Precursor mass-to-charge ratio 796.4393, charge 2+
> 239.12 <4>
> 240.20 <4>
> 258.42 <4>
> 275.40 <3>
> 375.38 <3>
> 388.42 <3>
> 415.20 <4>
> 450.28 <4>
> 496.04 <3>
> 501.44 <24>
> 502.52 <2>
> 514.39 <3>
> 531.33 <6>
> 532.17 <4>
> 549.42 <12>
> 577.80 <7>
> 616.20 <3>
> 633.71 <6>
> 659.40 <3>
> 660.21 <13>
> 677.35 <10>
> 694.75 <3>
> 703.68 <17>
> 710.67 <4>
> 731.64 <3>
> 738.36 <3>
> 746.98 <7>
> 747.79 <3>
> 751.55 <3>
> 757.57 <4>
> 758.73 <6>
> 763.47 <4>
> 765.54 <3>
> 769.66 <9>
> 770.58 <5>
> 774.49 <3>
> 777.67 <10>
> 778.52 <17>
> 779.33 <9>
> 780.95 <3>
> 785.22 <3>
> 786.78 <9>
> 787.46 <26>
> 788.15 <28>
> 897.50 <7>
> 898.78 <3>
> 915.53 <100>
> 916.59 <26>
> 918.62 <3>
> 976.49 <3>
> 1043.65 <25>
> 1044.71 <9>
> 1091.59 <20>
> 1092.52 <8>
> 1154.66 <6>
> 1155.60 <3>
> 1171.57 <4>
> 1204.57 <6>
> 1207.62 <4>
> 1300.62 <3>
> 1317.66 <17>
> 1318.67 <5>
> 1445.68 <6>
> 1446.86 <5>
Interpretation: VSSFQKPTTDLLQK
ID confidence: very strong
Formula: C71H118N18O23
Matched intensity: 67%
Bond coverage: 11 of 13
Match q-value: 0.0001
Precursor neutral mass: 1590.864 Da
Residues the ladder does not order: S3-F4
Interpreted peaks: 275.40 -> y2, 388.42 -> y3, 501.44 -> y4, 502.52 -> y4+i, 531.33 -> b5-H2O, 549.42 -> b5, 659.40 -> b6-H2O, 660.21 -> y11(2+) or b6-NH3, 677.35 -> b6, 703.68 -> y12(2+), 746.98 -> y13(2+), 757.57 -> b7-NH3, 774.49 -> b7, 787.46 -> prec-H2O(2+), 897.50 -> y8-H2O, 915.53 -> y8, 916.59 -> y8+i, 976.49 -> b9, 1043.65 -> y9, 1044.71 -> y9+i, 1091.59 -> b10, 1092.52 -> b10+i, 1154.66 -> y10-NH3, 1155.60 -> y10-NH3+i, 1171.57 -> y10, 1204.57 -> b11, 1317.66 -> b12, 1445.68 -> b13, 1446.86 -> b13+i

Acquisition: The study covers Bathymodiolus thermophilus and Bathymodiolus azoricus. Conditions of this sample: material: gill tissue. Digestion of the proteins employed trypsin. Fragment masses are of low resolution, good to about 0.5 m/z.